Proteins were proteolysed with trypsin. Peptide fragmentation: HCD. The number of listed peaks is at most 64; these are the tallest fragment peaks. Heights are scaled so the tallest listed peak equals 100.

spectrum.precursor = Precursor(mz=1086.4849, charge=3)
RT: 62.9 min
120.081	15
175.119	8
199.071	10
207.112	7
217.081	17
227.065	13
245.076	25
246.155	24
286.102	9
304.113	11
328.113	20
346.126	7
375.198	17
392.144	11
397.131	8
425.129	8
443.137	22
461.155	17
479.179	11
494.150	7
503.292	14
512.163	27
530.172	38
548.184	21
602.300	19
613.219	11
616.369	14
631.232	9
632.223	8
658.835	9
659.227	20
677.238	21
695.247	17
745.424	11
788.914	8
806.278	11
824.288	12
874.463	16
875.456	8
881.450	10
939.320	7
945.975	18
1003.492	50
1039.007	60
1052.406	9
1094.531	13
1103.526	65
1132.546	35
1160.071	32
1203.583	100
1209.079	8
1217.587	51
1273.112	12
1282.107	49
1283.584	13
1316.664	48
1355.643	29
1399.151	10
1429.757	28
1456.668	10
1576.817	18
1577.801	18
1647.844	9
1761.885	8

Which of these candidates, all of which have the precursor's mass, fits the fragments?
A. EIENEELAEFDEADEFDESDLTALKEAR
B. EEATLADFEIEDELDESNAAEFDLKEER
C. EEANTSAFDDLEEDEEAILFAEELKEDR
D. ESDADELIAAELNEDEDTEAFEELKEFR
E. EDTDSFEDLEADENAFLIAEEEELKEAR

EDTDSFEDLEADENAFLIAEEEELKEAR, listed as E. Tally of matched b and y ions: 5 for A, 1 for B, 1 for C, 2 for D and 36 for E.

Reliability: very strong
Assignments: 175.119 = y1 +R, 246.155 = y2 +A, 375.198 = y3 +E, 503.292 = y4 +K, 616.369 = y5 +L, 745.424 = y6 +E, 874.463 = y7 +E, 1003.492 = y8 +E, 1132.546 = y9 +E, 1203.583 = y10 +A, 602.300 = y10(2+), 1316.664 = y11 +I, 658.835 = y11(2+), 1429.757 = y12 +L, 1576.817 = y13 +F, 788.914 = y13(2+), 1647.844 = y14 +A, 1761.885 = y15 +N, 881.450 = y15(2+), 945.975 = y16(2+) +E, 1039.007 = y18(2+) +AD, 1103.526 = y19(2+) +E, 1160.071 = y20(2+) +L, 1217.587 = y21(2+) +D, 1282.107 = y22(2+) +E, 1355.643 = y23(2+) +F, 1399.151 = y24(2+) +S, 1456.668 = y25(2+) +D, 245.076 = b2 +ED, 346.126 = b3 +T, 461.155 = b4 +D, 548.184 = b5 +S, 695.247 = b6 +F, 824.288 = b7 +E, 939.320 = b8 +D, 1052.406 = b9 +L, 1094.531 = y19-H2O(2+), 1209.079 = y21-NH3(2+), 1273.112 = y22-H2O(2+), 227.065 = b2-H2O, 328.113 = b3-H2O, 443.137 = b4-H2O, 530.172 = b5-H2O, 677.238 = b6-H2O, 806.278 = b7-H2O, 217.081 = a2, 286.102 = int TDS-H2O, 304.113 = int TDS, 392.144 = int FED, 479.179 = int DSFE, 120.081 = imm(F)